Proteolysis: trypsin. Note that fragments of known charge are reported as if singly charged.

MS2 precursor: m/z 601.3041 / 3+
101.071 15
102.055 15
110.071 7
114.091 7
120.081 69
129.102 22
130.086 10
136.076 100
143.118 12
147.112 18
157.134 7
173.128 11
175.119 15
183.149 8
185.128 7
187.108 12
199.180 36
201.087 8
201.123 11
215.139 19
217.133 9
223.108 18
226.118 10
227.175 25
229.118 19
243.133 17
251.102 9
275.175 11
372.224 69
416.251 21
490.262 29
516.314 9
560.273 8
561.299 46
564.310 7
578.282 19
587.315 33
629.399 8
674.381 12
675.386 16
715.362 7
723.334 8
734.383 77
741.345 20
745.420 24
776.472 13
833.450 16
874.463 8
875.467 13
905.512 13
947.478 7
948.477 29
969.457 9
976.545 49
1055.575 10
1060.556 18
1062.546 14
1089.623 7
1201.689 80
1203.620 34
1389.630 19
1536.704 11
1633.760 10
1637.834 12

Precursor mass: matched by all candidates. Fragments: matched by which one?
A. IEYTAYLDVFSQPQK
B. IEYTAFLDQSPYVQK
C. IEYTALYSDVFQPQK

Option A: IEYTAYLDVFSQPQK. The number of matched b and y ions is 11 for A, 4 for B and 6 for C.

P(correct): 0.99
Assignments: 101.071: Q immonium, 102.055: E immonium, 120.081: F immonium, 129.102: y1-H2O+, 130.086: y1-NH3+, 136.076: Y immonium, 147.112: y1+, 201.123: internal LD-CO, 215.139: a2+, 226.118: internal QP, 229.118: internal LD, 243.133: b2+, 275.175: y2+, 372.224: y3+, 560.273: b5-H2O+, 578.282: b5+, 587.315: y5+, 723.334: b6-H2O+, 734.383: y6+, 741.345: b6+, 833.450: y7+, 948.477: y8+, 969.457: b8+